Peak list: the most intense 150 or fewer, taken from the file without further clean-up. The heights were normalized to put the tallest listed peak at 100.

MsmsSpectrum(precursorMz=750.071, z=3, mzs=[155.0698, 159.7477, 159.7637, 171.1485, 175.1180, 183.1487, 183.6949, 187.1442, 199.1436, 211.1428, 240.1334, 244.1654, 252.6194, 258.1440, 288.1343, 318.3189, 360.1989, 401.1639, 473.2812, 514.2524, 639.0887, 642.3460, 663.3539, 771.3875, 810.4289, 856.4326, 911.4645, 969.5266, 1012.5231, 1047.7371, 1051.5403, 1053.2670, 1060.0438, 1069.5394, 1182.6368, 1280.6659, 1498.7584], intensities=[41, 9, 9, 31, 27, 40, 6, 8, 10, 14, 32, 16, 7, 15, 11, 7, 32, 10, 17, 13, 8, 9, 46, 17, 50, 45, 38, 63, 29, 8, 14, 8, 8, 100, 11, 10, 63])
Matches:
1) VVEKPSTDLPLGTTFW[+3.9949]LGQR [0.90]
Calculated mass: 2247.1899 Da
Cleavages seen: 12 of 19
Source protein: Protein kinase C-binding protein NELL2 (NELL2, Q99435)
Taxon: Homo sapiens
Observed mass: 2247.191 Da
Residues whose order the peaks leave open: E3-D8, G18-Q19
Assigned peaks: y9 = 1069.5394, b9 = 969.5266, y6 = 810.4289, y5 = 663.3539, b8 = 856.4326, int(LP-CO) = 183.1487, y7 = 911.4645, int(EK-H2O) = 240.1334, y3 = 360.1989, a2 = 171.1485, y8 = 1012.5231, y1 = 175.1180, y4 = 473.2812, int(EK) = 258.1440, int(LP) = 211.1428, y9-H2O = 1051.5403, int(PSTDL) = 514.2524, y10 = 1182.6368, b2 = 199.1436, int(PSTD) = 401.1639

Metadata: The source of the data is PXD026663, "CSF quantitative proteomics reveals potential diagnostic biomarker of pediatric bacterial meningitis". The sample originates from Homo sapiens. CSF 50 ul, RapigestSF denaturation, DTT reduction, IAM alkylation, overnight trypsin digestion, desalting; nanoLC (EASY-nLC 1000) Q Exactive Plus, 120 min gradient, DDA HCD. The peptides come from proteins digested with trypsin. These are deconvoluted peaks, so an ion of higher charge, the precursor included, can appear at its 1+ m/z.